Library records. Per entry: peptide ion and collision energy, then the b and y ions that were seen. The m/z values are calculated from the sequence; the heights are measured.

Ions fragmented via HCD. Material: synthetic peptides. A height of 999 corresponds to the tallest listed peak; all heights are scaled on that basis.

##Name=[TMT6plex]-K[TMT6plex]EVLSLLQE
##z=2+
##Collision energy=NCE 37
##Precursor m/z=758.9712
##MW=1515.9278
148.060/10 y1
276.119/70 y2
389.203/20 y3
464.815/240 b4^2
508.331/999 b5^2
564.873/659 b6^2
587.428/50 b1
621.415/270 b7^2
685.445/90 b8^2
716.471/80 b2
815.539/80 b3
928.623/90 b4
1015.655/150 b5
1128.739/90 b6
1241.823/40 b7

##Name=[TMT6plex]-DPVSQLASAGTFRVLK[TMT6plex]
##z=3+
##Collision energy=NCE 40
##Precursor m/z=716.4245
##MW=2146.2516
345.197/999 b1
376.276/559 y1
442.250/110 b2
489.360/290 y2
541.318/220 b3
560.856/40 y8^2
588.428/210 y3
604.372/80 y9^2
628.350/100 b4
639.890/60 y10^2
696.432/100 y11^2
756.409/370 b5
760.462/70 y12^2
780.423/80 b13^2
803.978/220 y13^2
853.512/50 y14^2
869.493/150 b6
886.499/40 b15^2
902.038/749 y15^2
940.530/100 b7
1027.562/50 b8
1049.667/110 y7
1120.704/90 y8
1155.621/40 b10
1207.736/170 y9
1256.668/50 b11
1278.773/220 y10
1391.857/80 y11
1519.916/40 y12
1606.948/80 y13

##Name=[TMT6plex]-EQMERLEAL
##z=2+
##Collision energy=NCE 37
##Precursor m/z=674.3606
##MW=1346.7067
132.102/110 y1
203.139/130 y2
359.213/210 b1
452.231/350 b5^2
487.271/240 b2
508.773/40 b6^2
573.295/559 b7^2
601.367/160 y5
608.813/140 b8^2
618.312/999 b3
747.354/190 b4
861.450/120 y7
989.508/220 y8

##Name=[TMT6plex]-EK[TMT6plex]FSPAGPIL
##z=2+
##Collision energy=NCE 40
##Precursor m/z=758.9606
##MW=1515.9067
245.186/40 y2
342.239/80 y3
359.213/80 b1
399.260/20 y4
524.316/80 b5^2
559.834/509 b6^2
567.350/40 y6
588.345/999 b7^2
636.871/130 b8^2
693.413/60 b9^2
716.471/140 b2
863.539/140 b3
950.571/160 b4
1047.624/10 b5
1118.661/100 b6
1175.682/150 b7

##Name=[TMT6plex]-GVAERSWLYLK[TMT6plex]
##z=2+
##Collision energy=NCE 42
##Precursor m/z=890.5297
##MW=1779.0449
287.192/230 b1
376.276/999 y1
386.260/290 b2
457.297/250 b3
489.360/290 y2
508.280/80 b7^2
586.340/310 b4
652.423/270 y3
742.441/170 b5
765.507/150 y4
1128.636/100 b8

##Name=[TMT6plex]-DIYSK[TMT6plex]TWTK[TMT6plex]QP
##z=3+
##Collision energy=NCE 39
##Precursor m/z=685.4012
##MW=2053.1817
116.071/80 y1
345.197/999 b1
458.281/390 b2
533.321/150 b5^2
583.845/210 b6^2
601.387/190 y3
621.345/240 b3
676.884/100 b7^2
702.435/230 y4
708.377/150 b4
717.429/70 y8^2
727.408/140 b8^2
798.961/110 y9^2
855.503/170 y10^2
888.514/120 y5
989.562/120 y6

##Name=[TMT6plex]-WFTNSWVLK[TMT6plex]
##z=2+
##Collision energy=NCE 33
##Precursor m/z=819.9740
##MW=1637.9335
376.276/999 y1
416.250/889 b1
489.360/729 y2
563.318/430 b2
588.428/390 y3
664.366/210 b3
774.508/230 y4
778.409/240 b4
861.540/200 y5
865.441/240 b5
975.582/170 y6
1051.520/190 b6
1076.630/250 y7
1150.588/240 b7
1223.699/300 y8
1263.672/170 b8

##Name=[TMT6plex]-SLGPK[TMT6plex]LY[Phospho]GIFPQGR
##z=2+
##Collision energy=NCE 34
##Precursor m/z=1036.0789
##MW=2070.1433
175.119/240 y1
232.140/240 y2
317.202/420 b1
360.199/50 y3
430.286/490 b2
457.252/999 y4
487.308/290 b3
584.361/10 b4
604.320/270 y5
717.404/30 y6
734.422/30 b9^2
774.426/80 y7
792.929/150 y11^2
807.957/100 b10^2
821.439/200 y12^2
877.981/120 y13^2
920.512/30 b12^2
941.618/100 b5
949.023/60 b13^2
1017.455/70 y8
1054.703/60 b6
1130.539/60 y9
1297.732/20 b7
1354.754/10 b8
1467.838/20 b9
1584.850/10 y11
1614.906/30 b10
1641.872/20 y12

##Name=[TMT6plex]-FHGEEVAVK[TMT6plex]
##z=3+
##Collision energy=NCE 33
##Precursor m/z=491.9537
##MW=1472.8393
238.176/10 y2^2
257.652/130 b2^2
286.163/130 b3^2
350.684/390 b4^2
376.276/509 y1
377.239/70 b1
415.206/999 b5^2
464.740/220 b6^2
475.344/440 y2
500.258/90 b7^2
514.298/140 b2
546.381/589 y3
549.793/20 b8^2
571.319/60 b3
645.450/120 y4
700.362/80 b4
774.492/30 y5
829.404/150 b5
928.473/20 b6
999.510/20 b7

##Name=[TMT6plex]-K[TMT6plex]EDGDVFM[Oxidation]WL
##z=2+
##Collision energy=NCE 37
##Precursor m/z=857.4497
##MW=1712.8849
318.181/70 y2
465.217/20 y3
502.277/999 b5^2
551.811/350 b6^2
587.428/40 b1
625.345/430 b7^2
698.863/100 b8^2
716.471/20 b2
831.498/70 b3
1003.546/180 b5
1102.615/60 b6
1249.683/60 b7

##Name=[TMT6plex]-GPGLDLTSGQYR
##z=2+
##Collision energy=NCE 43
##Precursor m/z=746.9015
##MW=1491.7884
175.119/849 y1
287.192/549 b1
338.182/240 y2
441.266/270 b3
523.262/90 y4
554.350/220 b4
610.294/100 y5
669.377/999 b5
711.342/90 y6
782.461/210 b6
824.426/709 y7
883.509/90 b7
939.453/130 y8
1027.562/100 b9
1109.559/70 y10
1206.611/140 y11
1318.684/140 b11

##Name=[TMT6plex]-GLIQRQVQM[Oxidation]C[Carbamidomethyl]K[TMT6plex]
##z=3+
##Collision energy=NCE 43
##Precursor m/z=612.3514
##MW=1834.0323
287.192/458 b1
376.276/680 y1
399.263/375 b5^2
400.276/999 b2
463.293/166 b6^2
512.827/69 b7^2
513.360/805 b3
536.306/389 y2
576.856/250 b8^2
641.418/472 b4
730.389/180 b10^2

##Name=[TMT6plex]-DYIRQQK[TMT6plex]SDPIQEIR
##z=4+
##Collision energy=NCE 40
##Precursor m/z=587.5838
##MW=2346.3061
175.119/220 y1
288.203/290 y2
345.197/130 b1
389.226/30 b4^2
417.246/30 y3
453.256/20 b5^2
493.289/20 b8^3
508.260/140 b2
517.285/10 b6^2
531.631/999 b9^3
545.304/70 y4
563.982/30 b10^3
601.677/40 b11^3
621.345/70 b3
644.363/40 b12^3
657.883/10 y9^2
658.388/30 y5
668.379/20 y14^3
687.377/70 b13^3
721.912/10 y10^2
725.072/20 b14^3
739.430/20 b8^2
755.441/480 y6
785.941/10 y11^2
796.943/40 b9^2
957.500/10 y8

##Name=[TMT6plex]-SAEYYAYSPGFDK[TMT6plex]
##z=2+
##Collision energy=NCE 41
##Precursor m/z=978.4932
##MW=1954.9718
317.202/380 b1
376.276/849 y1
388.239/360 b2
491.303/150 y2
517.282/999 b3
638.371/70 y3
680.345/619 b4
695.393/80 y4
792.445/430 y5
843.409/410 b5
879.477/130 y6
914.446/300 b6
1042.541/50 y7
1077.509/80 b7
1113.578/30 y8
1164.541/30 b8
1276.641/20 y9